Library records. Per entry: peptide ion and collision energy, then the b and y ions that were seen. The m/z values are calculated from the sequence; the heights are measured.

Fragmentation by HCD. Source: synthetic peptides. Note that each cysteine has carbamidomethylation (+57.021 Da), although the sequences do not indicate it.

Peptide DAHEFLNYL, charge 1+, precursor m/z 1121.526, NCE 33
324.130, Intensität 70 [b3]
453.173, Intensität 100 [b4]
600.241, Intensität 61 [b5]
713.325, Intensität 24 [b6]
827.368, Intensität 16 [b7]
990.432, Intensität 6 [b8]

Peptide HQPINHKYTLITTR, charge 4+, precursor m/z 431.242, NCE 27
175.119, Intensität 10 [y1]
189.111, Intensität 1 [y3²⁺]
245.653, Intensität 4 [y4²⁺]
266.125, Intensität 28 [b2]
276.167, Intensität 13 [y2]
377.214, Intensität 100 [y3]
378.221, Intensität 17 [y9³⁺]
411.556, Intensität 2 [b10³⁺]
428.233, Intensität 6 [b7²⁺]
434.250, Intensität 6 [y7²⁺]
476.262, Intensität 1 [b4]
486.281, Intensität 1 [y12³⁺]
490.298, Intensität 39 [y4]
509.764, Intensität 2 [b8²⁺]
560.288, Intensität 9 [b9²⁺]
566.827, Intensität 2 [y9²⁺]
590.305, Intensität 15 [b5]
616.830, Intensität 33 [b10²⁺]
673.372, Intensität 1 [b11²⁺]

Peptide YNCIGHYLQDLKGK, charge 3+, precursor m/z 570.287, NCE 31
147.113, Intensität 21 [y1]
204.134, Intensität 33 [y2]
278.114, Intensität 43 [b2]
332.229, Intensität 14 [y3]
401.245, Intensität 2 [y7²⁺]
438.144, Intensität 17 [b3]
445.313, Intensität 28 [y4]
551.306, Intensität 16 [y9²⁺]
560.340, Intensität 19 [y5]
579.817, Intensität 53 [y10²⁺]
636.359, Intensität 37 [y11²⁺]
688.399, Intensität 21 [y6]
716.374, Intensität 100 [y12²⁺]
745.309, Intensität 8 [b6]
773.396, Intensität 86 [y13²⁺]
801.483, Intensität 23 [y7]
964.546, Intensität 25 [y8]
1158.627, Intensität 15 [y10]
1271.711, Intensität 2 [y11]

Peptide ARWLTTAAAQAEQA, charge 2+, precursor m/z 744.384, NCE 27
218.114, Intensität 71 [y2]
347.156, Intensität 9 [y3]
400.724, Intensität 8 [b7²⁺]
414.225, Intensität 25 [b3]
418.193, Intensität 18 [y4]
436.243, Intensität 30 [b8²⁺]
471.761, Intensität 32 [b9²⁺]
527.309, Intensität 29 [b4]
535.791, Intensität 46 [b10²⁺]
546.252, Intensität 12 [y5]
571.309, Intensität 57 [b11²⁺]
617.289, Intensität 9 [y6]
628.357, Intensität 20 [b5]
635.831, Intensität 17 [b12²⁺]
688.326, Intensität 10 [y7]
708.865, Intensität 8 [y13²⁺]
729.404, Intensität 23 [b6]
800.441, Intensität 39 [b7]
871.478, Intensität 78 [b8]
942.516, Intensität 72 [b9]
1070.574, Intensität 100 [b10]
1141.611, Intensität 62 [b11]
1270.654, Intensität 93 [b12]

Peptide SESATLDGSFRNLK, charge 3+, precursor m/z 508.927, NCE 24
147.113, Intensität 3 [y1]
217.082, Intensität 27 [b2]
304.114, Intensität 3 [b3]
411.235, Intensität 3 [y7²⁺]
468.749, Intensität 2 [y8²⁺]
525.291, Intensität 6 [y9²⁺]
575.814, Intensität 15 [y10²⁺]
611.333, Intensität 15 [y11²⁺]
654.849, Intensität 100 [y12²⁺]
719.370, Intensität 3 [y13²⁺]
821.463, Intensität 2 [y7]
936.490, Intensität 1 [y8]

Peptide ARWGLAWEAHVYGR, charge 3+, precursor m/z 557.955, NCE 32
175.119, Intensität 20 [y1]
228.146, Intensität 6 [b2]
232.140, Intensität 8 [y2]
316.169, Intensität 60 [y5²⁺]
351.688, Intensität 32 [y6²⁺]
395.204, Intensität 69 [y3]
416.209, Intensität 8 [y7²⁺]
421.227, Intensität 12 [b7²⁺]
471.246, Intensität 8 [b4]
485.748, Intensität 11 [b8²⁺]
494.272, Intensität 100 [y4]
509.249, Intensität 11 [y8²⁺]
521.267, Intensität 2 [b9²⁺]
544.767, Intensität 2 [y9²⁺]
584.330, Intensität 20 [b5]
589.796, Intensität 19 [b10²⁺]
631.331, Intensität 71 [y5]
639.331, Intensität 7 [b11²⁺]
655.367, Intensität 81 [b6]
702.368, Intensität 57 [y6]
722.860, Intensität 5 [y12²⁺]
831.411, Intensität 35 [y7]
841.447, Intensität 48 [b7]
970.489, Intensität 55 [b8]
1017.490, Intensität 8 [y8]
1041.526, Intensität 54 [b9]
1088.527, Intensität 3 [y9]

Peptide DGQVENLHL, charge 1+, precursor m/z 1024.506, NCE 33
132.102, Intensität 2 [y1]
173.056, Intensität 3 [b2]
269.161, Intensität 100 [y2]
301.114, Intensität 47 [b3]
382.245, Intensität 18 [y3]
400.183, Intensität 24 [b4]
496.288, Intensität 19 [y4]
529.225, Intensität 17 [b5]
625.330, Intensität 12 [y5]
643.268, Intensität 15 [b6]
724.399, Intensität 6 [y6]
756.352, Intensität 27 [b7]
893.411, Intensität 20 [b8]
909.479, Intensität 8 [y8]